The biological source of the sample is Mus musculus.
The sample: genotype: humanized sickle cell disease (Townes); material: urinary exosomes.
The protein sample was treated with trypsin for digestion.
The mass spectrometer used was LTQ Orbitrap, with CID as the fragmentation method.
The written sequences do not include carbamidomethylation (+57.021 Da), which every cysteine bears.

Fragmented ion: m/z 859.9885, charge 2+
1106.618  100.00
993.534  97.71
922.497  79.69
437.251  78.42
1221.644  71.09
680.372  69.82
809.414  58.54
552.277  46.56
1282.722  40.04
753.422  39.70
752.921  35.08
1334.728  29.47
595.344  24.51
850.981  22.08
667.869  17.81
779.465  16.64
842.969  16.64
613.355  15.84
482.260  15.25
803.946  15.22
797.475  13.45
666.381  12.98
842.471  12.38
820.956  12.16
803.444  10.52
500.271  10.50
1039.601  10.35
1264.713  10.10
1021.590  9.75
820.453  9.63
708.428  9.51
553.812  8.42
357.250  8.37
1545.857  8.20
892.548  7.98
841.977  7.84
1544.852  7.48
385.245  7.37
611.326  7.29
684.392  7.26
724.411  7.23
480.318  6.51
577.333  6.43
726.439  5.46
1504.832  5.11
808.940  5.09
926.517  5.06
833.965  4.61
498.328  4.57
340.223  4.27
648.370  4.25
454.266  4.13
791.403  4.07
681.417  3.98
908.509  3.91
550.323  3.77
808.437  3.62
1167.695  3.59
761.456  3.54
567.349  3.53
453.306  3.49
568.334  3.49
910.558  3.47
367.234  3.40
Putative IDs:
1) LTGLLDLALEKDYVR | 0.99
Mods: none
Calculated mass: 1717.9614 Da
Precursor mass error: +0.6 ppm
Matched intensity: 86%
Bonds covered: 13 of 14
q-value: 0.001
Measured neutral mass: 1717.962 Da
Order not shown by the fragments: Y13-V14
Fragment assignments: 1106.618: y9, 993.534: y8, 922.497: y7, 437.251: y3, 1221.644: y10, 680.372: y5, 809.414: y6, 552.277: y4, 1282.722: b12, 753.422: y13²⁺ isotope, 752.921: y13²⁺, 1334.728: y11, 595.344: b6-H2O, 850.981: p-H2O²⁺, 667.869: y11²⁺, 779.465: b8-H2O, 613.355: b6, 803.946: y14²⁺ isotope, 797.475: b8, 803.444: y14²⁺, 1039.601: b10, 1264.713: b12-H2O, 1021.590: b10-H2O, 708.428: b7-H2O, 553.812: y9²⁺, 357.250: a4, 1545.857: b14 isotope, 892.548: b9-H2O, 1544.852: b14, 385.245: b4, 611.326: y10²⁺, 724.411: y12²⁺, 480.318: b5-H2O, 726.439: b7, 1504.832: y13, 498.328: b5, 791.403: y6-H2O, 1167.695: b11, 910.558: b9, 367.234: b4-H2O